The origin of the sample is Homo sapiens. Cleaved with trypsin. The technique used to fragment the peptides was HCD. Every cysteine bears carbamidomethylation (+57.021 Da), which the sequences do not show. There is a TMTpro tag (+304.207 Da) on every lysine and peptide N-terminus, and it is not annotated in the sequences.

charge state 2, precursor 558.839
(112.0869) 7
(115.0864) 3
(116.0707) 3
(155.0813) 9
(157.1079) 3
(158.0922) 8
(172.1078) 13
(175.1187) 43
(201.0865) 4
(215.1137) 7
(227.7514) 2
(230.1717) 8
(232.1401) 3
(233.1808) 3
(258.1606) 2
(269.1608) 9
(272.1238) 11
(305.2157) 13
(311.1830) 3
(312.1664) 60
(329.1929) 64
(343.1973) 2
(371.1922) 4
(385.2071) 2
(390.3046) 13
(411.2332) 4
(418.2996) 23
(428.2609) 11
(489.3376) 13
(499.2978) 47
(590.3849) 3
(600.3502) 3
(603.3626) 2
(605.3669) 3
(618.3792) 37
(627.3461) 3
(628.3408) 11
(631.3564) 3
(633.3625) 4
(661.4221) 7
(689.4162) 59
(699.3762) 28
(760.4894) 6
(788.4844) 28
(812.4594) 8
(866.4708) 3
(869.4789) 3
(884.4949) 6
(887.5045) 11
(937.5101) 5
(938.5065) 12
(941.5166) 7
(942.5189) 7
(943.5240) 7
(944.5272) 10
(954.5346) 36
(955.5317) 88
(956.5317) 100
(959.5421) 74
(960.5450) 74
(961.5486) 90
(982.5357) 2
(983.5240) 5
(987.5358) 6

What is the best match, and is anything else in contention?
IAEAVPGR [almost certain]

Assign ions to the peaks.
immonium R-NH3: 112.0869
internal PG: 155.0813
y1-H2O: 157.1079
y1-NH3: 158.0922
y1: 175.1187
internal AE: 201.0865
y2-NH3: 215.1137
y2: 232.1401
internal AEA: 272.1238
intact tag: 305.2157
y3-H2O: 311.1830
y3-NH3: 312.1664
y3: 329.1929
internal AEAV: 371.1922
a1: 390.3046
y4-NH3: 411.2332
b1: 418.2996
y4: 428.2609
b2: 489.3376
y5: 499.2978
a3: 590.3849
b3: 618.3792
y6: 628.3408
a4: 661.4221
b4: 689.4162
y7: 699.3762
a5: 760.4894
b5: 788.4844